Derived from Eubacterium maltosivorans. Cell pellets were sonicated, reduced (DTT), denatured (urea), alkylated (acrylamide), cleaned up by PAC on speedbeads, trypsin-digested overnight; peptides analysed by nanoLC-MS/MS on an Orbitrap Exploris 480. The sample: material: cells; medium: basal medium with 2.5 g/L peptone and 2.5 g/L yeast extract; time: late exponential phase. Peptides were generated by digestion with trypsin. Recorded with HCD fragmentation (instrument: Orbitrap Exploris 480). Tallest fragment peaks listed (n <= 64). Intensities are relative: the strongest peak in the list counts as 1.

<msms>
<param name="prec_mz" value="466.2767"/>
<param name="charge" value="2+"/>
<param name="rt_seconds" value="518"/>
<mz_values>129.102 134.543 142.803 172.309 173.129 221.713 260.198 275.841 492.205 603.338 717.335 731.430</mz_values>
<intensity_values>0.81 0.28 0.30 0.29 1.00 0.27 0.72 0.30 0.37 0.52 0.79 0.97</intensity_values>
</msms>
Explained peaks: 260.198 [y2 +LK] | 603.338 [y5 +DID] | 731.430 [y6 +K] | 129.102 [y1-H2O] | 173.129 [a2]
Best candidate: TVKDIDLK [90%]
Modifications: none | Molecular formula: C41H74N10O14 | Theoretical neutral mass: 930.5386 Da | Mass error: +0.3 ppm | Matched intensity: 61% | Cleavages seen: 3 of 7 | Measured neutral mass: 930.539 Da | Residues whose order the peaks leave open: T1-V2, D4-D6, L7-K8